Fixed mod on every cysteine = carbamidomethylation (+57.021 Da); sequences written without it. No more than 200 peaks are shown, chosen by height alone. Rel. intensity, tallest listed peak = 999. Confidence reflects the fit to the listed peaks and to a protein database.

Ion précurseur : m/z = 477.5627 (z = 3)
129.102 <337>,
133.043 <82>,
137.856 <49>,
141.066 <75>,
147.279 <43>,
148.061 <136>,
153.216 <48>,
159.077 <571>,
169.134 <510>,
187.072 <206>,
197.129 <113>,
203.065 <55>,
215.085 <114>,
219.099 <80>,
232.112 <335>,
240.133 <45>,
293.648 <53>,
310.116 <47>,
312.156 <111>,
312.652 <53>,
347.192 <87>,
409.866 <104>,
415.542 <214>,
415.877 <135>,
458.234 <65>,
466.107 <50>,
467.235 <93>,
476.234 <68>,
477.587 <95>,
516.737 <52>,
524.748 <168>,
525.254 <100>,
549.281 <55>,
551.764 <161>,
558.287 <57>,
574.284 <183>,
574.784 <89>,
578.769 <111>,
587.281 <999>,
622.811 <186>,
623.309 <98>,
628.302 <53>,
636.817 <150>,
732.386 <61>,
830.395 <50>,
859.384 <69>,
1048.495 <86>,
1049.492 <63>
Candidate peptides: {"DAPVDSNKQEKAE": "99%"}
PTMs: none
Calculated monoisotopic mass: 1429.6685 Da
Precursor mass error: -1.6 ppm
Share of listed intensity explained: 41%
Bonds covered: 8 of 12
Source protein: BAG domain-containing protein Samui isoform X1 (LOC113494748, A0A7E5VL35)
Residues: 614-626
Neutral mass: 1429.666 Da
Order not shown by the fragments: D1-A2, S6-N7, K8-E10
Ions assigned: y1 (148.061), a2 (159.077), b2 (187.072), y2 (219.099), y5-H2O^2+ (293.648), PVD internal (312.156), y3 (347.192), y11^3+ (415.542), y11^3+ 13C (415.877), SNKQ internal (458.234), y8^2+ (467.235), y9^2+ (524.748), y9^2+ 13C (525.254), y10^2+ (574.284), y10^2+ 13C (574.784), y11^2+ (622.811), y11^2+ 13C (623.309), y6 (732.386), y9 (1048.495), y9 13C (1049.492)

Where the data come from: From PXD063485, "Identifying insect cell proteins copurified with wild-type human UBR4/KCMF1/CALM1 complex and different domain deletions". Organism: Trichoplusia ni. Conditions of this sample: strain: High Five cells; material: purified recombinant human UBR4/KCMF1/CALM1 complex with copurified insect proteins; extract: HisTrap affinity and size-exclusion purification. Proteolysis was carried out with Asp-N. Peptides were fragmented with HCD and the spectra were recorded on Orbitrap Exploris 480.